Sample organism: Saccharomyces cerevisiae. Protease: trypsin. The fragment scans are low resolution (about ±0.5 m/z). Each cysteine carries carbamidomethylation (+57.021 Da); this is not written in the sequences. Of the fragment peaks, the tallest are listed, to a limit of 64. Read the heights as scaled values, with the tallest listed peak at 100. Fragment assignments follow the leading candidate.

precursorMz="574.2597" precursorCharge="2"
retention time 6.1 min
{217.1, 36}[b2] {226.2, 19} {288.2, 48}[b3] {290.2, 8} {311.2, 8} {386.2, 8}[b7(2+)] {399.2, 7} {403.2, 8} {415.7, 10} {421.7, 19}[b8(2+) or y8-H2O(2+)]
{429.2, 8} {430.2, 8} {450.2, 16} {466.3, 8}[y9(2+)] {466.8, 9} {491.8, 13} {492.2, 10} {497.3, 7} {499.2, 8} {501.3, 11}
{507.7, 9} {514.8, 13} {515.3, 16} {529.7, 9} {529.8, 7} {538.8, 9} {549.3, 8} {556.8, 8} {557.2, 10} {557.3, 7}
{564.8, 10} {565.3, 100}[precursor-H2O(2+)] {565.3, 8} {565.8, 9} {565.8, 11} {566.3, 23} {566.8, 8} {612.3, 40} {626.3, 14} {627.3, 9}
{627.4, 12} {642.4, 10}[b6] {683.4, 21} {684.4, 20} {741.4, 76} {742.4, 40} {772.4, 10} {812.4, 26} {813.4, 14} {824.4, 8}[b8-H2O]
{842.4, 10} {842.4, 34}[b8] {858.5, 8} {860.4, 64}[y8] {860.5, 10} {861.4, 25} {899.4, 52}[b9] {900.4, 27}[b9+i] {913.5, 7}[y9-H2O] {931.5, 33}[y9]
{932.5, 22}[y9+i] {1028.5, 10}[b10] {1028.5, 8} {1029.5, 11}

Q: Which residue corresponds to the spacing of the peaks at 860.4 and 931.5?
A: The spacing of 71.1 matches alanine (A), whose residue mass is 71.0.

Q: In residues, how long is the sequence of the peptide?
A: Residue count: 11.

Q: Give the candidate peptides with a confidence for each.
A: SEAPKEEAGET [99%]

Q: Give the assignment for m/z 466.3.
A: The peak at m/z 466.3 is assigned to y9(2+), which represents the last 9 residues (APKEEAGET), charge 2+.